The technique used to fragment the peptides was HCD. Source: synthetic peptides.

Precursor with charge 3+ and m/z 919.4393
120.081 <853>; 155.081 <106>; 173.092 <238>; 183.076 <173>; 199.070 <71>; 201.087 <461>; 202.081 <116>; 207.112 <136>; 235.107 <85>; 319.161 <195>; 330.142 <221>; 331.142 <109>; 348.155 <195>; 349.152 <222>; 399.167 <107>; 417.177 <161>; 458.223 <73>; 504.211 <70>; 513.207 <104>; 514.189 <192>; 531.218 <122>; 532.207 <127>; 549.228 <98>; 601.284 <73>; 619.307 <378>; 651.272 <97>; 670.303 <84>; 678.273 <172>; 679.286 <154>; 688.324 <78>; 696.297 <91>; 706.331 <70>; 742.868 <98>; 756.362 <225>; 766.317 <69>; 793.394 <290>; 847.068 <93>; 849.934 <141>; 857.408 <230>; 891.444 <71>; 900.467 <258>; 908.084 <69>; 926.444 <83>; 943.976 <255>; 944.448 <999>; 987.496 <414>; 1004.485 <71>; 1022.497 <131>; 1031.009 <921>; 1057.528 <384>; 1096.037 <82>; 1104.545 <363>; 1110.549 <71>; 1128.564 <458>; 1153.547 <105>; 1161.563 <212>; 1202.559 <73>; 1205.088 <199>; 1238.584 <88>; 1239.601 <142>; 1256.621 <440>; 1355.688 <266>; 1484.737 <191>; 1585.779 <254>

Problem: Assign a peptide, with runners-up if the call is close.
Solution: EAFSNFSSSTLTEVQAISTHGGSVGDK (confident, 99%)

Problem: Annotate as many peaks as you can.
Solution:
120.08: F immonium
173.09: a2
183.08: b2-H2O
201.09: b2
202.08: internal SN
207.11: internal FS-CO
235.11: internal FS
319.16: y3
330.14: b3-H2O
331.14: internal FSN-H2O
348.16: b3
349.15: internal FSN
417.18: b4-H2O
458.22: internal TEVQ
531.22: b5-H2O
532.21: b5-NH3
549.23: b5
619.31: y7
696.30: b6
742.87: y15++
756.36: y8
793.39: y16++
849.93: y17++
857.41: y9
891.44: y18-H2O++
900.47: y18++
943.98: y19++
944.45: y10
987.50: y20++
1022.50: y21-NH3++
1031.01: y21++
1057.53: y11
1096.04: y22-NH3++
1104.55: y22++
1110.55: y12-H2O
1128.56: y12
1161.56: y23++
1205.09: y24++
1239.60: y13-NH3
1256.62: y13
1355.69: y14
1484.74: y15
1585.78: y16